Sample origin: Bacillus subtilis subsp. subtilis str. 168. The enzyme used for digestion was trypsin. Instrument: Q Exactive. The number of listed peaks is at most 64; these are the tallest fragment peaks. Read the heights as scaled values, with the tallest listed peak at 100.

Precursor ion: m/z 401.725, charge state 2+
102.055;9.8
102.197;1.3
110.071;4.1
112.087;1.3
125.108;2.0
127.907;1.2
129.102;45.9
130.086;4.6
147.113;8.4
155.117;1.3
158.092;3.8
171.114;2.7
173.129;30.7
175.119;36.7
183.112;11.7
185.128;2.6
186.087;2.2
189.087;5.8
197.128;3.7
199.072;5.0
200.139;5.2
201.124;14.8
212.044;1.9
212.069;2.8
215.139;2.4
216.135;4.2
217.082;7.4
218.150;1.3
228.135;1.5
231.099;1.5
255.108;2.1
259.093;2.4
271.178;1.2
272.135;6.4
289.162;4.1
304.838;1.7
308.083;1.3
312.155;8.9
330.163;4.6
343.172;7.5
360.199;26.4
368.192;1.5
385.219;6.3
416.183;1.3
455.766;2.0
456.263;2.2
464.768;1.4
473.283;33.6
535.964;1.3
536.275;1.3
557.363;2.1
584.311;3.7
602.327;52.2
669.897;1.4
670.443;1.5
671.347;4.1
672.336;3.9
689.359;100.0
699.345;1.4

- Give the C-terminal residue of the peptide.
  R, arginine.

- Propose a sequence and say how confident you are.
  ISEIANR
P(correct): 99%

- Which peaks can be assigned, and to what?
    689.359 y6
  602.327 y5
  175.119 y1
  473.283 y4
  173.129 a2
  360.199 y3
  201.124 b2
  183.112 b2-H2O
  102.055 imm E
  312.155 b3-H2O
  343.172 y3-NH3
  217.082 internal SE
  272.135 y2-NH3
  189.087 internal SE-CO
  199.072 internal SE-H2O
  330.163 b3
  671.347 y6-H2O
  289.162 y2
  672.336 y6-NH3
  158.092 y1-NH3
  584.311 y5-H2O
  185.128 internal IA
  186.087 internal AN
  112.087 imm R-NH3